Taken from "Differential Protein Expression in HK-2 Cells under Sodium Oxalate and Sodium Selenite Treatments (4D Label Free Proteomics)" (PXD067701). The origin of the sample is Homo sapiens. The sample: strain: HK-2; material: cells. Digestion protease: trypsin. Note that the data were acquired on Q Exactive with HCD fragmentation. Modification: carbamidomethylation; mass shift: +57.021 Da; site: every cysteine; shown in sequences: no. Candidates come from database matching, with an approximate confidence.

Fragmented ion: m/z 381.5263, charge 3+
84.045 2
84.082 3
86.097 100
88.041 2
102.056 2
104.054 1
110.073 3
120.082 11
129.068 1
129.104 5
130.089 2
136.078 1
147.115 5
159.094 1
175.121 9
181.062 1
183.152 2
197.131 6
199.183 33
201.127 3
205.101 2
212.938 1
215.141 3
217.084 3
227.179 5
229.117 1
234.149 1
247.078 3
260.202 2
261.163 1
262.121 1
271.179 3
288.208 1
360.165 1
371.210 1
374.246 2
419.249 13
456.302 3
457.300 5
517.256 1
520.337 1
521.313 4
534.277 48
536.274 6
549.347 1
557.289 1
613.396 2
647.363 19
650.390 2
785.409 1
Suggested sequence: DELDLWHSK
P(correct): 75%
Neutral mass: 1141.557 Da
Fragment annotation: imm. E-H2O = 84.045 | imm. K-NH3 = 84.082 | imm. L/I = 86.097 | a1 = 88.041 | imm. E = 102.056 | imm. H = 110.073 | y1-H2O = 129.104 | y1-NH3 = 130.089 | y1 = 147.115 | imm. W = 159.094 | a2 = 217.084 | y2 = 234.149 | y3 = 371.210 | y4 = 557.289 | y6 = 785.409